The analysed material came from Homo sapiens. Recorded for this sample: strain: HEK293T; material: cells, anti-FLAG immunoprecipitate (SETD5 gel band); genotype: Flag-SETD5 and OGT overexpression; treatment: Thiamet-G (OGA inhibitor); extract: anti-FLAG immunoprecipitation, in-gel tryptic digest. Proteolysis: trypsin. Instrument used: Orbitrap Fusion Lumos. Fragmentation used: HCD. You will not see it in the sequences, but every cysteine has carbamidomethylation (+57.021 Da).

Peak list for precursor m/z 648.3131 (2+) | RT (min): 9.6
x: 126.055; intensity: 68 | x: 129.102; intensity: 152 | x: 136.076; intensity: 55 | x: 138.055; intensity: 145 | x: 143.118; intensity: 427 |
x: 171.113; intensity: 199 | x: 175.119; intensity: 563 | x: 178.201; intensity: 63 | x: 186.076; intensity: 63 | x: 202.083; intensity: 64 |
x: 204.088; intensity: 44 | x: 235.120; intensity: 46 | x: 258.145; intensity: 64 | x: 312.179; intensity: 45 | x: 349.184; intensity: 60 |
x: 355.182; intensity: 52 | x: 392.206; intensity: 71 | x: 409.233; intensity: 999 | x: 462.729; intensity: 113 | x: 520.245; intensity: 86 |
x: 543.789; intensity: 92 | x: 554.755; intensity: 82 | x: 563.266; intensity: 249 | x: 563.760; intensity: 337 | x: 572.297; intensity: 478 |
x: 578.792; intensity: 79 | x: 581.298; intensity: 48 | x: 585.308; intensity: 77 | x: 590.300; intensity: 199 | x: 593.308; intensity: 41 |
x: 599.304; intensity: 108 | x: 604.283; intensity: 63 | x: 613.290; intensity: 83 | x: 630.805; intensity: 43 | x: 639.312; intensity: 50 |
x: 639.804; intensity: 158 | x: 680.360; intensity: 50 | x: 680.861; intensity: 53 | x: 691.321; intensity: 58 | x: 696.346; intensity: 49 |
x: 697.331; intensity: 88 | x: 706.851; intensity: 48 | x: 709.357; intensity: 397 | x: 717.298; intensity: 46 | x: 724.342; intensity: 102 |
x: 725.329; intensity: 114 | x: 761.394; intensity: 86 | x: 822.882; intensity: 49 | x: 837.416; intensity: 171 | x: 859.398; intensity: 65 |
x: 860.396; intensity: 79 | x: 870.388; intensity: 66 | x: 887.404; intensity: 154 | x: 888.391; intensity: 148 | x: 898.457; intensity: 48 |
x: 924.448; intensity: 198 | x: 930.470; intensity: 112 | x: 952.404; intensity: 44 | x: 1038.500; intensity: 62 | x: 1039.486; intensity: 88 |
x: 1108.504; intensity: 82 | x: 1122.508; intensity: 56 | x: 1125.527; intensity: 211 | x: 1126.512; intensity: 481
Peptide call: AVSNSQHYPHR
ID confidence: 0.99
Modified residues: none
Molecular formula: C55H82N20O17
Calculated mass: 1294.6167 Da
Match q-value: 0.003
Source protein: Histone-lysine N-methyltransferase SETD5 (SETD5, Q9C0A6)
Residues: 1407-1417
Species: Homo sapiens
Specificity: one end was not made by the enzyme
Peaks accounted for: 136.076: imm(Y), 143.118: a2, 171.113: b2, 175.119: y1, 202.083: int SN, 235.120: int PH, 258.145: b3, 312.179: y2, 355.182: y5++, 392.206: y3-NH3, 409.233: y3, 462.729: y7++, 554.755: y9-NH3++, 563.266: y9++, 572.297: y4, 604.283: y10-NH3++, 639.312: precursor-H2O++, 639.804: precursor-NH3++, 696.346: a7, 709.357: y5, 724.342: b7, 837.416: y6, 887.404: b8, 924.448: y7, 1038.500: y8, 1108.504: y9-NH3, 1125.527: y9